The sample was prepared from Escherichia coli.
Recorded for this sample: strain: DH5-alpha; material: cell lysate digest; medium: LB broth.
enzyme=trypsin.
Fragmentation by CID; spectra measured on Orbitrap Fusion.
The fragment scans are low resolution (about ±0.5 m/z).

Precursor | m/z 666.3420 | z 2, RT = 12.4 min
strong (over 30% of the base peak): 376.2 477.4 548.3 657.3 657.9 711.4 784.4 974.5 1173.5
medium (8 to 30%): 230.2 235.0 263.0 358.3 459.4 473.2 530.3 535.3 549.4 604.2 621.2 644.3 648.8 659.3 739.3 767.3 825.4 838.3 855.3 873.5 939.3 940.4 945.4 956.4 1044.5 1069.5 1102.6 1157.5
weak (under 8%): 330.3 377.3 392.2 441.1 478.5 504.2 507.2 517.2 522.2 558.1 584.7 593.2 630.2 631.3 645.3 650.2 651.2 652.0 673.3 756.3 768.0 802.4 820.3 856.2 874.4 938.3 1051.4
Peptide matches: {"YVEDNYATK[TMT6plex]": "99%"}
Theoretical neutral mass: 1330.6608 Da
Precursor mass error: +6.5 ppm
Share of listed intensity explained: 61%
Bonds covered: 8 of 8
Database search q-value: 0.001
From protein: Acetate kinase (ackA, P0A6A5)
Species: Escherichia coli
Assigned peaks: 376.2 [y1]; 477.4 [y2]; 548.3 [y3]; 711.4 [y4]; 825.4 [y5]; 940.4 [y6]; 1069.5 [y7]; 535.3 [y7++]; 584.7 [y8++]; 263.0 [b2]; 392.2 [b3]; 507.2 [b4]; 621.2 [b5]; 784.4 [b6]; 855.3 [b7]; 956.4 [b8]; 358.3 [y1-H2O]; 530.3 [y3-H2O]; 1051.4 [y7-H2O]; 604.2 [b5-NH3]; 767.3 [b6-NH3]; 838.3 [b7-NH3]; 938.3 [b8-H2O]; 939.3 [b8-NH3]; 235.0 [a2]; 593.2 [a5]; 756.3 [a6]; 657.3 [precursor-H2O++]; 377.3 [y1 iso1]; 478.5 [y2 iso1]; 549.4 [y3 iso1]; 856.2 [b7 iso1]